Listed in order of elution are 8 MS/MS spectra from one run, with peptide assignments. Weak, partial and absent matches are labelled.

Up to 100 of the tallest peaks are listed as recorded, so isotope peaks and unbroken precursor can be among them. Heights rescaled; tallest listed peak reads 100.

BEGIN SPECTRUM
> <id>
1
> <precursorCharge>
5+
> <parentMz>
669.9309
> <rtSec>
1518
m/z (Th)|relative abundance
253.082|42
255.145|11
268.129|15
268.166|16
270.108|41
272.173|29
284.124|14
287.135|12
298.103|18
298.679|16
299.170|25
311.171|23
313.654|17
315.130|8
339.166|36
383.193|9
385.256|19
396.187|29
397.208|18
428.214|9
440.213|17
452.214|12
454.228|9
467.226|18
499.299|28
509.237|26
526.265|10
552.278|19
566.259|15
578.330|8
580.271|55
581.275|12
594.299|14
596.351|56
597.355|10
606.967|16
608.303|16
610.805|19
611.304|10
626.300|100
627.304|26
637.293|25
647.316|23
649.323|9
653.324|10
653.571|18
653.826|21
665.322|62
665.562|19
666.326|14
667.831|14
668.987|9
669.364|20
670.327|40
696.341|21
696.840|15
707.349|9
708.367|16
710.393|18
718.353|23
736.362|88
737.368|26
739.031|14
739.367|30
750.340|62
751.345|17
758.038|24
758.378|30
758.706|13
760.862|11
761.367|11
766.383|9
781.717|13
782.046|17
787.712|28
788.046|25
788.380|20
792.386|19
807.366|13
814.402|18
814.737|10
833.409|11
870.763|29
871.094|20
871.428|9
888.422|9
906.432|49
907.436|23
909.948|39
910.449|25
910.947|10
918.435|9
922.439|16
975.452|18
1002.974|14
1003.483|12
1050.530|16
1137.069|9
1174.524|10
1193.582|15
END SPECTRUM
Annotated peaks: 626.300 (y6); 313.654 (y6(2+)); 667.831 (y13(2+)); 696.341 (y14(2+) +G); 760.862 (y15(2+) +E); 909.948 (y18(2+) +P[Oxidation]GK); 606.967 (y18(3+)); 1002.974 (y20(2+) +GE); 739.031 (y22(3+) +PL); 758.038 (y23(3+) +G); 781.717 (y24(3+) +A); 870.763 (y27(3+) +P[Oxidation]GP); 383.193 (b4); 440.213 (b5 +G); 608.303 (b7 +PA); 665.322 (b8 +G); 736.362 (b9 +A); 906.432 (b11 +P[Oxidation]G); 647.316 (b8-H2O); 718.353 (b9-H2O); 888.422 (b11-H2O); 708.367 (a9); 268.129 (internal-P[Oxidation]GP); 268.166 (internal-GPL); 284.124 (internal-GP[Oxidation]P[Oxidation]); 299.170 (internal-P[Oxidation]GK); 339.166 (internal-P[Oxidation]GPA); 396.187 (internal-P[Oxidation]GPAG); 397.208 (internal-PLGE); 428.214 (internal-EP[Oxidation]GK); 452.214 (internal-P[Oxidation]P[Oxidation]GPA); 467.226 (internal-P[Oxidation]GPAGA); 509.237 (internal-P[Oxidation]P[Oxidation]GPAG); 627.304 (y6+i); 666.326 (b8+i); 696.840 (y14(2+)+i); 737.368 (b9+i); 739.367 (y22(3+)+i); 758.378 (y23(3+)+i); 758.706 (y23(3+)+2i); 761.367 (y15(2+)+i); 782.046 (y24(3+)+i); 871.094 (y27(3+)+i); 871.428 (y27(3+)+2i); 907.436 (b11+i); 910.449 (y18(2+)+i); 910.947 (y18(2+)+2i); 1003.483 (y20(2+)+i)
Plausible peptides:
1) VGP[Oxidation]P[Oxidation]GPAGAP[Oxidation]GPAGPLGEP[Oxidation]GKEGPP[Oxidation]GLRGDP[Oxidation]GSHGR (0.35)

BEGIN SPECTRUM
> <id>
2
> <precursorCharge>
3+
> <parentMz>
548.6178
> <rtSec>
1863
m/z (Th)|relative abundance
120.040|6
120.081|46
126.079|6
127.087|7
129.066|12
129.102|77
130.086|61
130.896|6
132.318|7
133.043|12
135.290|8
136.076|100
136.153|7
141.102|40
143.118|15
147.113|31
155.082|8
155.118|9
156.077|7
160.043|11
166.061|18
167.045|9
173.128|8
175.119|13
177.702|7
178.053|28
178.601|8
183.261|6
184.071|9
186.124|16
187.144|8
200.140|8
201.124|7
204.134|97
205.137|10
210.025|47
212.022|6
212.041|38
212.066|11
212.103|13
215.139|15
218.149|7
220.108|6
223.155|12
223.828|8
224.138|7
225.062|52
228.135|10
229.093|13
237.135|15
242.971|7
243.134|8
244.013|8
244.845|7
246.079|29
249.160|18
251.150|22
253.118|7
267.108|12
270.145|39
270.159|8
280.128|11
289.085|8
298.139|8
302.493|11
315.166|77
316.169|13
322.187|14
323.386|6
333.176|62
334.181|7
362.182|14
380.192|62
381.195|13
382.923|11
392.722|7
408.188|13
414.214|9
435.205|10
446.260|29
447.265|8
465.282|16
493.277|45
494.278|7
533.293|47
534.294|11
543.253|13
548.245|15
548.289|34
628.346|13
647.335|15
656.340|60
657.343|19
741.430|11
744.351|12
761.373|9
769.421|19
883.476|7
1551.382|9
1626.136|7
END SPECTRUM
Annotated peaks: 147.113 (y1 +K); 333.176 (y2 +E[Carbamidomethyl]); 446.260 (y3 +I); 533.293 (y4 +S); 647.335 (y5 +N); 761.373 (y6 +N); 243.134 (b2 +LE); 380.192 (b3 +H); 493.277 (b4 +L); 656.340 (b5 +Y); 769.421 (b6 +L); 129.102 (y1-H2O); 130.086 (y1-NH3); 315.166 (y2-H2O); 744.351 (y6-NH3); 362.182 (b3-H2O); 215.139 (a2); 465.282 (a4); 628.346 (a5); 741.430 (a6); 414.214 (internal-HLY); 543.253 (internal-EHLY); 136.076 (imm Y); 316.169 (y2-H2O+i); 334.181 (y2+i); 381.195 (b3+i); 447.265 (y3+i); 494.278 (b4+i); 534.294 (y4+i); 657.343 (b5+i)
Plausible peptides:
1) LEHLYLNNNSIE[Carbamidomethyl]K (0.75)

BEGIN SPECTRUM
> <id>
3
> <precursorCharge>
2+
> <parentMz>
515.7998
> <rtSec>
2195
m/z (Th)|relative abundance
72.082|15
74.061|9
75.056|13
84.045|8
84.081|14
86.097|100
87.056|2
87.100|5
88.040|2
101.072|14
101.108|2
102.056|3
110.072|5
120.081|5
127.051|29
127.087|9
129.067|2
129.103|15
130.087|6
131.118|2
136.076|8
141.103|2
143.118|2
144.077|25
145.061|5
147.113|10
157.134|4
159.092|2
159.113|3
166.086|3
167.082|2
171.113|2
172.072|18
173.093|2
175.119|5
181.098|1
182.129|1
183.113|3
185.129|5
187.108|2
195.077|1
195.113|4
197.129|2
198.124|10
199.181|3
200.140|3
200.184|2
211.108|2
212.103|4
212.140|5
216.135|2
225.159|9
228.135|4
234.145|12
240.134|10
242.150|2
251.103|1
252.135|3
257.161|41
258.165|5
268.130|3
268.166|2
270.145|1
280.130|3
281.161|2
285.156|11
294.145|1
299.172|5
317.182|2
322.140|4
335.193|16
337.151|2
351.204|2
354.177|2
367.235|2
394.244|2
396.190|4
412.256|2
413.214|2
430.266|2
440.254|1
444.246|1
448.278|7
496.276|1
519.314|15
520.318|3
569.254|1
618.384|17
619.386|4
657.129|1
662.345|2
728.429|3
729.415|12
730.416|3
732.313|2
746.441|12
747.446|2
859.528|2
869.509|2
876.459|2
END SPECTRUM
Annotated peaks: 147.113 (y1 +K); 234.145 (y2 +S); 335.193 (y3 +T); 448.278 (y4 +L); 519.314 (y5 +A); 618.384 (y6 +V); 746.441 (y7 +Q); 859.528 (y8 +L); 430.266 (y8(2+)); 172.072 (b1 +[Carbamidomethyl]-N); 285.156 (b2 +L); 413.214 (b3 +Q); 129.103 (y1-H2O); 130.087 (y1-NH3); 216.135 (y2-H2O); 317.182 (y3-H2O); 728.429 (y7-H2O); 729.415 (y7-NH3); 268.130 (b2-NH3); 396.190 (b3-NH3); 144.077 (a1); 257.161 (a2); 143.118 (internal-VA-CO); 157.134 (internal-AL-CO); 171.113 (internal-VA); 185.129 (internal-AL); 200.140 (internal-QV-CO); 228.135 (internal-QV); 242.150 (internal-LQ); 299.172 (internal-QVA); 412.256 (internal-LQVA); 72.082 (imm V); 74.061 (imm T); 84.045 (imm Q-NH3); 84.081 (imm K-NH3); 86.097 (imm L/I); 87.056 (imm N); 101.072 (imm Q); 101.108 (imm K); 87.100 (imm L/I+i); 258.165 (a2+i); 520.318 (y5+i); 619.386 (y6+i); 730.416 (y7-NH3+i); 747.446 (y7+i)
Plausible peptides:
1) [Carbamidomethyl]-NLQVALTSK (0.85)
Theoretical neutral mass: 1029.5819 Da
Error: +3.1 ppm
Intensity explained: 69%
From protein: Collagen alpha-3(VI) chain (COL6A3, P12111)
Location: 2475-2483
Stretches of unproven order: none

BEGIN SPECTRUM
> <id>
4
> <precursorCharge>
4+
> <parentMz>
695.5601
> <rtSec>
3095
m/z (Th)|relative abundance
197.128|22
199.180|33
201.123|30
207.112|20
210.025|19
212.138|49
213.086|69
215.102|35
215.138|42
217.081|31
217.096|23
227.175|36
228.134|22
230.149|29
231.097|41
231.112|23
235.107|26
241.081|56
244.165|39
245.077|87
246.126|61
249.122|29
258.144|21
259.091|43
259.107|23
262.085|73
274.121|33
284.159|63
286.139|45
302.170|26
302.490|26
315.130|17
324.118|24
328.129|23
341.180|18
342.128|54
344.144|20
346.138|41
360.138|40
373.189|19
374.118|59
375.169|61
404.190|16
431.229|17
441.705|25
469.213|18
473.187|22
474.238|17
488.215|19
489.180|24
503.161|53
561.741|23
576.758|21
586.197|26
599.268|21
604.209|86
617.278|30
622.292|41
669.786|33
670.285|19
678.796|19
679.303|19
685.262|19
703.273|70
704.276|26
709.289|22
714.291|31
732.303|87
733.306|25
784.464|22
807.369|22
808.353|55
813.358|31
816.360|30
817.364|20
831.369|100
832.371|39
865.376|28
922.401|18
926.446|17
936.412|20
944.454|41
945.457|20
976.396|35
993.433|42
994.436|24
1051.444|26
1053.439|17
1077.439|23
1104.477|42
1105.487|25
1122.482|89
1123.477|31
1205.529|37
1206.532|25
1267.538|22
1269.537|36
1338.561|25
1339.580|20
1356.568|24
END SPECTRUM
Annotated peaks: none
Plausible peptides: none found

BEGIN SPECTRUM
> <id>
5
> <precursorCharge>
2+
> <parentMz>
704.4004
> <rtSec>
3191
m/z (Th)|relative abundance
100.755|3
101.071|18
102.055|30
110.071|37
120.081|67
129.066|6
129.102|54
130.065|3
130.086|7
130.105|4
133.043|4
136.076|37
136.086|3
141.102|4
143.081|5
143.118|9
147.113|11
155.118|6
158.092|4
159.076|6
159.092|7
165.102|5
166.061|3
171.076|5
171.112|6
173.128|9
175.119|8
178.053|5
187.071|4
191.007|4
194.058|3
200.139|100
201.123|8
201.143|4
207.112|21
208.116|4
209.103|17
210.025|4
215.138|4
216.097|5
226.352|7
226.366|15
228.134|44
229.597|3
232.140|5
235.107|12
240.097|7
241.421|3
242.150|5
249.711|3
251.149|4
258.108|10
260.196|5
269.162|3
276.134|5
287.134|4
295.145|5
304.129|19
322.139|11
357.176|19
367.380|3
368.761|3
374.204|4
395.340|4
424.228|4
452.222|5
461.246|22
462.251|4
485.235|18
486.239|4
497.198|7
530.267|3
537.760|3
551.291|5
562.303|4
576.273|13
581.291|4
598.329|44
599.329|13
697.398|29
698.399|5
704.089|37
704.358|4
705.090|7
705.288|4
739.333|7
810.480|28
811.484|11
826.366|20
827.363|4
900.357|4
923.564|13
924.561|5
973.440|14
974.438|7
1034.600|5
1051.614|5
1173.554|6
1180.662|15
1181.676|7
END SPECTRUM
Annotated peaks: 147.113 (y1 +K); 260.196 (y2 +L); 697.398 (y7); 923.564 (y9 +LL); 1051.614 (y10 +Q); 1180.662 (y11 +E); 228.134 (b2 +[Carbamidomethyl]-GL); 357.176 (b3 +E); 485.235 (b4 +Q); 129.102 (y1-H2O); 130.086 (y1-NH3); 1034.600 (y10-NH3); 581.291 (b5-NH3); 200.139 (a2); 101.071 (imm Q); 102.055 (imm E); 110.071 (imm H); 130.105 (y1-H2O+i); 201.143 (a2+i); 486.239 (b4+i); 698.399 (y7+i); 924.561 (y9+i)
Plausible peptides:
1) [Carbamidomethyl]-GLEQLLVGGSHLK (0.65)

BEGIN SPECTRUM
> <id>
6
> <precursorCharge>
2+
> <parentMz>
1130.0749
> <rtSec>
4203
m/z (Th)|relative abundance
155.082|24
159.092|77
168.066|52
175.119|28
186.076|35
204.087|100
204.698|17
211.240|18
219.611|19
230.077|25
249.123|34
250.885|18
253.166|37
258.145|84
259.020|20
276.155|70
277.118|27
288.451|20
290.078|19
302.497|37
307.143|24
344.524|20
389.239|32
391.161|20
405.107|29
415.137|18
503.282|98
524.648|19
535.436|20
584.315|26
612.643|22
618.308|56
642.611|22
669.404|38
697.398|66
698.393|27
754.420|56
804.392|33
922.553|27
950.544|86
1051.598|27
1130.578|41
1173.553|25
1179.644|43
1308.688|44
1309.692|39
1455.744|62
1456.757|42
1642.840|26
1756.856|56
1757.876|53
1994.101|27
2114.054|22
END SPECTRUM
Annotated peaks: 276.155 (y2 +EK); 389.239 (y3 +L); 503.282 (y4 +N); 618.308 (y5 +D); 804.392 (y6 +W); 584.315 (b4); 697.398 (b5 +L); 754.420 (b6 +G); 950.544 (b8 +PV); 1179.644 (b10 +TQ); 1308.688 (b11 +E); 1455.744 (b12 +F); 1756.856 (b14 +WD); 258.145 (y2-H2O); 253.166 (b2-NH3); 669.404 (a5); 155.082 (internal-GP); 230.077 (internal-DN); 249.123 (internal-EF-CO); 277.118 (internal-EF); 159.092 (imm W); 1309.692 (b11+i); 1456.757 (b12+i)
Plausible peptides:
1) LRE[Carbamidomethyl]QLGPVTQEFWDNLEK (0.45)
2) [Carbamidomethyl]-LREQLGPVTQEFWDNLEK (0.10)
Positional isomers that this scan does not fully resolve.

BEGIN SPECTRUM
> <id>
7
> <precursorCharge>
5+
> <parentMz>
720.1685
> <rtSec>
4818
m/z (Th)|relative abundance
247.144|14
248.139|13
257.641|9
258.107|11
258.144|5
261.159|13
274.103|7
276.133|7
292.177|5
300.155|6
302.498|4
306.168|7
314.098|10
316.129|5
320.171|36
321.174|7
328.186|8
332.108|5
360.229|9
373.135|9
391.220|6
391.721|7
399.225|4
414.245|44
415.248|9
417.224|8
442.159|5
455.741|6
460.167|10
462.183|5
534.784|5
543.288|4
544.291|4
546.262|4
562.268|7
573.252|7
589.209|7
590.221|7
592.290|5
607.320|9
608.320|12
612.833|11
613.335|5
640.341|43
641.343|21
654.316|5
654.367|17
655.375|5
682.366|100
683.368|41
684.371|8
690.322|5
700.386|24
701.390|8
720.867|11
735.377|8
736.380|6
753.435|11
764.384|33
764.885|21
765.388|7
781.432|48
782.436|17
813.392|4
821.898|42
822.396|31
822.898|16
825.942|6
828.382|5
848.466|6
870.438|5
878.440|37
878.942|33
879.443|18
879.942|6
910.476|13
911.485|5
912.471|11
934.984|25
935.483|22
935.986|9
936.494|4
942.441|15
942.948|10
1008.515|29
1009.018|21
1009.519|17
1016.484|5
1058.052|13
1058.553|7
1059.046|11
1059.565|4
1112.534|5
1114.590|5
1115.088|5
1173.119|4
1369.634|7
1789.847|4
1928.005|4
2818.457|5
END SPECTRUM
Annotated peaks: 700.386 (y6); 912.471 (y8 +PD); 534.784 (y9(2+) +R); 612.833 (y11(2+) +GV); 764.384 (y14(2+) +SSE); 821.898 (y15(2+) +D); 878.440 (y16(2+) +I); 934.984 (y17(2+) +L); 1008.515 (y18(2+) +F); 1058.052 (y19(2+) +V); 1114.590 (y20(2+) +I); 320.171 (b2 +RY); 417.224 (b3 +P); 257.641 (b4(2+) +P); 306.168 (b5(2+) +P); 682.366 (b6 +A); 781.432 (b7 +V); 391.220 (b7(2+)); 910.476 (b8 +E); 455.741 (b8(2+)); 1112.534 (b10 +SD); 592.290 (b11(2+) +A); 1369.634 (b13 +AD); 813.392 (y15-NH3(2+)); 292.177 (a2); 654.367 (a6); 753.435 (a7); 247.144 (internal-VF); 258.107 (internal-DAA); 261.159 (internal-FL); 274.103 (internal-SDA); 276.133 (internal-GFA); 300.155 (internal-AVE); 314.098 (internal-ESD-H2O); 328.186 (internal-DIV); 332.108 (internal-ESD); 360.229 (internal-IVF); 373.135 (internal-DAAD); 399.225 (internal-ADIV); 258.144 (b4(2+)+i); 321.174 (b2+i); 613.335 (y11(2+)+i); 655.375 (a6+i); 683.368 (b6+i); 684.371 (b6+2i); 701.390 (y6+i); 764.885 (y14(2+)+i); 765.388 (y14(2+)+2i); 782.436 (b7+i); 822.396 (y15(2+)+i); 822.898 (y15(2+)+2i); 878.942 (y16(2+)+i); 879.443 (y16(2+)+2i); 879.942 (y16(2+)+3i); 911.485 (b8+i); 935.483 (y17(2+)+i); 935.986 (y17(2+)+2i); 936.494 (y17(2+)+3i); 1009.018 (y18(2+)+i); 1009.519 (y18(2+)+2i); 1058.553 (y19(2+)+i); 1059.046 (y19(2+)+2i); 1115.088 (y20(2+)+i)
Plausible peptides:
1) RYPPPAVESDAADIVFLIDSSEGVRPDGFAHIR (0.99)
Theoretical neutral mass: 3595.8059 Da
Error: +0.0 ppm
Intensity explained: 74%
From protein: Collagen alpha-3(VI) chain (COL6A3, P12111)
Location: 1424-1456
Stretches of unproven order: R1-Y2, S9-D10, A12-D13, S20-E22, G23-V24, P26-D27, G28-R33

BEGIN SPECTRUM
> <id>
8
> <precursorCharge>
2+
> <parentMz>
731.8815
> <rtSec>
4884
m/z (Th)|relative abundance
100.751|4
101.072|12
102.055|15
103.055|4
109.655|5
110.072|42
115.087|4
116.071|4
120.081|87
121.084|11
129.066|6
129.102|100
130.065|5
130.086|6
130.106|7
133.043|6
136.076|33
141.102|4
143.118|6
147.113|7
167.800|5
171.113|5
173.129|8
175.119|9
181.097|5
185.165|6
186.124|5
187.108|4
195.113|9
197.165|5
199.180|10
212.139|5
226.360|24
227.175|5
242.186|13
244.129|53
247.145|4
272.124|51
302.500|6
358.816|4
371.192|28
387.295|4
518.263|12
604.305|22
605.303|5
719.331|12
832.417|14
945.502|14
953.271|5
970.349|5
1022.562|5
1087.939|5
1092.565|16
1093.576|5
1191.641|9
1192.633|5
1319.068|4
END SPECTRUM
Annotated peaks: 175.119 (y1 +R); 604.305 (y6); 719.331 (y7 +D); 832.417 (y8 +L); 945.502 (y9 +L); 1092.565 (y10 +F); 1191.641 (y11 +V); 272.124 (b2 +[Carbamidomethyl]-DV); 371.192 (b3 +V); 518.263 (b4 +F); 244.129 (a2); 199.180 (internal-LL-CO); 227.175 (internal-LL); 247.145 (internal-VF); 102.055 (imm E); 120.081 (imm F); 121.084 (imm F+i); 605.303 (y6+i); 1093.576 (y10+i)
Plausible peptides:
1) [Carbamidomethyl]-DVVFLLDGSEGVR (0.60)
2) D[Carbamidomethyl]VVFLLDGSEGVR (0.10)
Positional isomers that this scan does not fully resolve.

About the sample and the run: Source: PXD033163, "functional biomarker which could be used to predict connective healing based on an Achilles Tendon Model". In terms of species, the sample is from Homo sapiens. The protease used was trypsin. The experiment used HCD for fragmentation.